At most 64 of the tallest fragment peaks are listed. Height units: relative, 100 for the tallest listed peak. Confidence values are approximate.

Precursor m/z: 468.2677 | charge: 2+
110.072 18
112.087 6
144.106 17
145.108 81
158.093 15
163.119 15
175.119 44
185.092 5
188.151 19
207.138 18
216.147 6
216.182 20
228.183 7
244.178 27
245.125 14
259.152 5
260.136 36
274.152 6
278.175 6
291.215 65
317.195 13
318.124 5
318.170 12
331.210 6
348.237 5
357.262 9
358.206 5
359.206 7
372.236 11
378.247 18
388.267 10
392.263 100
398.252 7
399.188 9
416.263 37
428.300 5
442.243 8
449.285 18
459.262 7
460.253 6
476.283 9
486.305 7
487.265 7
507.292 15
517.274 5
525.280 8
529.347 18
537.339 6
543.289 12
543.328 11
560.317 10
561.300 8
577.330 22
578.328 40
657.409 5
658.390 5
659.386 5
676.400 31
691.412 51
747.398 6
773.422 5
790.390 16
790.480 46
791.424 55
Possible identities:
* [+144.1021]-DVTTLSR, probability 98%
Molecular formula: C36[13C]3H70N11[15N]O14
Monoisotopic mass: 934.5205 Da
Precursor mass error: +0.3 ppm
Explained intensity: 29%
Bond coverage: 5 of 6
Species: Mus musculus
Observed mass: 934.521 Da
Peptide ends: one end was not made by the enzyme
Order not fixed by the main ion series: L5-S6
Fragment matches:
112.087 → R-NH3 immonium
145.108 → intact tag
158.093 → y1-NH3
175.119 → y1
245.125 → y2-NH3
260.136 → b1
331.210 → a2
358.206 → y3-NH3
359.206 → b2
442.243 → b3-H2O
459.262 → precursor-H2O++
460.253 → b3
476.283 → y4
543.289 → b4-H2O
561.300 → b4
577.330 → y5
658.390 → y6-H2O
676.400 → y6

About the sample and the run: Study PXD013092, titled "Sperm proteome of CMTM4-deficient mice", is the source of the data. The sample was sourced from Mus musculus. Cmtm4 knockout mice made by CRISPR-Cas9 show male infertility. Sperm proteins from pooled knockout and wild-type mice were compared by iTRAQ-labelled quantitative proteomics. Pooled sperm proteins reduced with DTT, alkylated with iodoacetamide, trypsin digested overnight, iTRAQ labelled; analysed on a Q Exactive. The sample: material: sperm; itraq mix: Cmtm4 knockout and wild type. Peptides were produced with trypsin as the protease. For these measurements the instrument was Q Exactive.